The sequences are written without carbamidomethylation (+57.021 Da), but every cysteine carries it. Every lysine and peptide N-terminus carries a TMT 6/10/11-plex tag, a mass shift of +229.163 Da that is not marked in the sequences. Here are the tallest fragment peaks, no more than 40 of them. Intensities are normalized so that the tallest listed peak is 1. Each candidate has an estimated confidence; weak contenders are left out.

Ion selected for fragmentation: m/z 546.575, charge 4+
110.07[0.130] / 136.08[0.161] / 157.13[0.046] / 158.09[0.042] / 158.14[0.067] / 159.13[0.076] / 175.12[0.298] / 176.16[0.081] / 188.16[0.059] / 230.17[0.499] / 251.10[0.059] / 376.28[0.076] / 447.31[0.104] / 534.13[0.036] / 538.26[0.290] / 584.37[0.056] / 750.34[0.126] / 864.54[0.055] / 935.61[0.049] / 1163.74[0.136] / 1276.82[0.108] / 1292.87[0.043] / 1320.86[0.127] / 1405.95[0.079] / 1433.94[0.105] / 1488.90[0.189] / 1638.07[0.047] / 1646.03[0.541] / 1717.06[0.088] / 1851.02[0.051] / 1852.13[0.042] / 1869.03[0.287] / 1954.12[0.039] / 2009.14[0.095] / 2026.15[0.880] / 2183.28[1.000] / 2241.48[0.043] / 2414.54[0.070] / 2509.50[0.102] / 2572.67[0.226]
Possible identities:
1) YKNVKLPDAYER | confident
Share of listed intensity explained: 52%
Bonds covered: 6 of 11
Protein match: Glucose-6-phosphate 1-dehydrogenase (G6PD, P11413)
Taxon: Homo sapiens
Measured neutral mass: 2182.271 Da
Order taken from the database: Y1-N3, V4-K5, P7-D8, Y10-E11
Marked peaks: {"136.08": "Y immonium", "158.09": "y1-17", "175.12": "y1", "230.17": "tag ion", "538.26": "y4", "750.34": "y6", "864.54": "b3", "1292.87": "a5", "1320.86": "b5", "1405.95": "a6", "1433.94": "b6", "1646.03": "b8", "1717.06": "b9", "2183.28": "parent"}

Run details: Source organism: Homo sapiens. Recorded for this sample: strain: SPC2 induced pluripotent stem cell line; material: iPSC-derived alveolar epithelial type 2 cells; time: day 113 of differentiation; medium: CK+DCI medium, 3D Matrigel alveolospheres. Proteolysis: trypsin. Source instrument: Q Exactive HF-X. The peak lists were processed by MaxQuant, which moves fragments of known charge to their 1+ m/z.